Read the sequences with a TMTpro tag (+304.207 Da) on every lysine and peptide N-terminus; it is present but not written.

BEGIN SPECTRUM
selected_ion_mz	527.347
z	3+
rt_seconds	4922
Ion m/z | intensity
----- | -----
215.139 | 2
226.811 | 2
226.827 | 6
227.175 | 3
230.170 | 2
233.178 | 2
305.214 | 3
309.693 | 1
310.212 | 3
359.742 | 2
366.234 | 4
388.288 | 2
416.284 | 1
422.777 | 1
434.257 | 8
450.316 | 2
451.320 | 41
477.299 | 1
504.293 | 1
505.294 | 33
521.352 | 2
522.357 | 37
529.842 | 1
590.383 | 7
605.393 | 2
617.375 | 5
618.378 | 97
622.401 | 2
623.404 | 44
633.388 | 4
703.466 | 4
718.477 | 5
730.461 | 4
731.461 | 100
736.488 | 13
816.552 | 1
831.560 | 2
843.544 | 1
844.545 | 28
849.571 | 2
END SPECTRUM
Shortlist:
1. EAIIILTAK: very high, 99%
Molecular formula: C61[13C]14H132N12[15N]4O19
Calculated mass: 1579.0206 Da
Matched intensity: 90%
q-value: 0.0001
Source protein: Uncharacterized protein (Bd1079, Q6MNZ3)
Organism: Bdellovibrio bacteriovorus
Residues whose order the peaks leave open: none
Peak assignments: y1 +K at 451.320, y2 +A at 522.357, y3 +T at 623.404, y4 +L at 736.488, y5 +I at 849.571, b1 +E at 434.257, b2 +A at 505.294, b3 +I at 618.378, b4 +I at 731.461, b5 +I at 844.545, y3-H2O at 605.393, y4-H2O at 718.477, y4-H2O²⁺ at 359.742, y5-H2O at 831.560, y5-H2O²⁺ at 416.284, a2 at 477.299, a3 at 590.383, a4 at 703.466, a5 at 816.552, int(LT) at 215.139, int(II) at 227.175, whole tag at 305.214

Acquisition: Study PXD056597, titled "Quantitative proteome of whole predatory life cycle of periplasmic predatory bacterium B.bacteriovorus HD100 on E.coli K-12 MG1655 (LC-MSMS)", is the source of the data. Material from Bdellovibrio bacteriovorus HD100 was analysed. Proteins were proteolysed with trypsin. The experiment used Orbitrap Fusion Lumos as its mass spectrometer.